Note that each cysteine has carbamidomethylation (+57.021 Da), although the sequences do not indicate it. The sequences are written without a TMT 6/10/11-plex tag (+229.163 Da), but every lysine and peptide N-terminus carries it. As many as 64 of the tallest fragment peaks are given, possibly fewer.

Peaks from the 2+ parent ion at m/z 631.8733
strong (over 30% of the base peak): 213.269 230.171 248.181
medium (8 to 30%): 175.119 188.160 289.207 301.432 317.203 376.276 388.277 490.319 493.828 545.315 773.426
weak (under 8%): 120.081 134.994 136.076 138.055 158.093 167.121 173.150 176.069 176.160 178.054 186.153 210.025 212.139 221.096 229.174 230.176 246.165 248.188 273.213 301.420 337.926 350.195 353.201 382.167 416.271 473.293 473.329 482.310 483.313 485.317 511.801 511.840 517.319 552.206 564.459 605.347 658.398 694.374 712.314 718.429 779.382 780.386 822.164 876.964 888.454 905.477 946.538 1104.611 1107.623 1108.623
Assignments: 376.28 is y1, 490.32 is y2, 605.35 is y3, 718.43 is y4, 946.54 is y6, 317.20 is b1, 416.27 is b2, 545.32 is b3, 658.40 is b4, 773.43 is b5, 473.29 is y2-NH3, 289.21 is a1, 388.28 is a2, 517.32 is a3, 230.17 is intact tag
Best match: SVEIDNK
Estimated confidence: secure
Mods: only the fixed ones; Error: +2.9 ppm; Bond coverage: 6 of 6; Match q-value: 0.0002; Organism: Mus musculus; Residues the ladder does not order: none

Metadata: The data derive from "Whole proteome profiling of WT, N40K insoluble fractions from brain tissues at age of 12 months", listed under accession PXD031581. The sample comes from Mus musculus. The sample: run type: fraction series; material: hippocampus; time: 12 months of age; extract: RIPA-insoluble fraction (8 M urea, 2% SDS); tmt mix: wild type and N40K transgenic; fraction: 35. Cleaved with trypsin. Spectra from Q Exactive HF, fragmentation method HCD.